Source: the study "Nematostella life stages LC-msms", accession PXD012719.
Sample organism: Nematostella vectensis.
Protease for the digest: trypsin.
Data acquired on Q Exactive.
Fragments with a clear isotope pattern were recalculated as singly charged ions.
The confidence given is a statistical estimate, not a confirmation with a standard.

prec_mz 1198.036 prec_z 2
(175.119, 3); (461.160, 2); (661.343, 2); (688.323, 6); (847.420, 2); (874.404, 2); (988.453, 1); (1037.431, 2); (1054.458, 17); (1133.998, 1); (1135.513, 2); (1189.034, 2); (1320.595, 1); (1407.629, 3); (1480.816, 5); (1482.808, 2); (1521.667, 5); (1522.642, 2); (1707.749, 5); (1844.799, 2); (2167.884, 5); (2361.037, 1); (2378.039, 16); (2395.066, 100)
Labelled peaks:
  175.119 y1
  661.343 y5
  847.420 y6
  1135.513 y8
  1320.595 y10
  1407.629 y11
  1521.667 y12
  1707.749 y13
  1844.799 y14
  2167.884 y16
  1133.998 y17^2+
  688.323 b5
  874.404 b6
  988.453 b7
  1189.034 prec-H2O^2+
  2395.066 prec
  461.160 int. C(cam)YH
Top hit: KVC(cam)YHWNSNAC(cam)QWNQMIR (prob. 99%)
PTMs: carbamidomethylation on C3 and carbamidomethylation on C11
Molecular formula: C103H151N33O28S3
Monoisotopic mass: 2394.0568 Da
Bonds covered: 11 of 17
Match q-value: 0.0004
Protein's organism: Nematostella vectensis
Residues whose order the peaks leave open: C3-Y4, N9-A10, C11-Q12, N14-I17